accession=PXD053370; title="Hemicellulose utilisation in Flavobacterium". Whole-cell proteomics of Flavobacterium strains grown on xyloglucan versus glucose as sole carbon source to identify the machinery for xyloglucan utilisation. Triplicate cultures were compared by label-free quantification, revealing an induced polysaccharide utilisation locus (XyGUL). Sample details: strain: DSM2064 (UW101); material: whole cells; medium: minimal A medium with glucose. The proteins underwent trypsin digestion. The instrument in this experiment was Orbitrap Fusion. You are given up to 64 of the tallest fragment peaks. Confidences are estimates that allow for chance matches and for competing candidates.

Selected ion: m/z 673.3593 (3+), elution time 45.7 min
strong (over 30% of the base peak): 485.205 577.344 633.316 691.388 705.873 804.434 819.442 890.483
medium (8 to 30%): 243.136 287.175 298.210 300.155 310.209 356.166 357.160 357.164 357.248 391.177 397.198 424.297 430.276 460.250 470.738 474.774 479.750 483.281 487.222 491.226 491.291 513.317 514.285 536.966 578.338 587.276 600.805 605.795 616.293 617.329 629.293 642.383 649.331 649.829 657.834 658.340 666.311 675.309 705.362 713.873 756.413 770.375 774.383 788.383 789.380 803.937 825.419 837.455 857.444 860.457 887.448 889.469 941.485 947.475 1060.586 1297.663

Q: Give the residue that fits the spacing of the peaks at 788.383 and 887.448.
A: A residue mass of 99.068, that of valine (V), matches the observed gap of 99.065.

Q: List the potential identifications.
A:
* ELMEITAVAGLAQNFAALR (prob. 99%)

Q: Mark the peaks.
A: 243.136 [b2] | 356.166 [b3-H2O] | 430.276 [y4] | 485.205 [b4-H2O] | 577.344 [y5] | 616.293 [b5] | 691.388 [y6] | 770.375 [b7-H2O] | 788.383 [b7] | 819.442 [y7] | 887.448 [b8] | 890.483 [y8] | 1060.586 [y10]

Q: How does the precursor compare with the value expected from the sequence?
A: Error in ppm: -5.2 (calculated m/z 673.3628).

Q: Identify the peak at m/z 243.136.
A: The m/z 243.136 peak is b2, meaning the first 2 residues (EL), charge 1+.

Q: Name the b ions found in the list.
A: b2, b5, b7 and b8.

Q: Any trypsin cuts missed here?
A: It has none.